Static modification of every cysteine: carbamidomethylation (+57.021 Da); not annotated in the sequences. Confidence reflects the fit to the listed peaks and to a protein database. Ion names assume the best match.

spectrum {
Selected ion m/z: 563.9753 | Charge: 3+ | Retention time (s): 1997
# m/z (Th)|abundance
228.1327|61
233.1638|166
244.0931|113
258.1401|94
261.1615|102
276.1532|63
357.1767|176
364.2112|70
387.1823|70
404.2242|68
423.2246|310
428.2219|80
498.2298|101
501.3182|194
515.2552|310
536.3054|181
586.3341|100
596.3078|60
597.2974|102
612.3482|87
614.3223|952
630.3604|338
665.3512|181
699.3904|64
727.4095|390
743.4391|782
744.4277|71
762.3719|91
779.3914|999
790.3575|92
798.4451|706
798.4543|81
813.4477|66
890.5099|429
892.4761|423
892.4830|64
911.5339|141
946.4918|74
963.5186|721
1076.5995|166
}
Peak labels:
y6 779.3914
b6 614.3223
y8 963.5186
b8 798.4451
y7 892.4761
b7 727.4095
y3 423.2246
b5 515.2552
y4 536.3054
y5 665.3512
int. INE 357.1767
y9 1076.5995
int. IF-CO 233.1638
b9 911.5339
int. NE 244.0931
b6-NH3 597.2974
int. IF 261.1615
b5-NH3 498.2298
a6 586.3341
y2-H2O 258.1401
y6-NH3 762.3719
y8-NH3 946.4918
b7 2+ 364.2112
y2 276.1532
int. QV 228.1327
b6-H2O 596.3078
Top candidate: KSNGQVLAINEIFEK (0.99)
PTMs: none | Chemical formula: C75H124N20O24 | Monoisotopic mass: 1688.9097 Da | Backbone bonds with an ion: 9 of 14 | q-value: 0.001 | Observed mass: 1688.904 Da | Order not fixed by the main ion series: K1-Q5, E14-K15

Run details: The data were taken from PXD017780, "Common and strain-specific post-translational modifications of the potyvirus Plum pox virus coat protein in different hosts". Sample conditions: material: purified virions; extract: phosphopeptide enrichment (IMAC). For digestion, trypsin was used. MS instrument: TripleTOF 5600.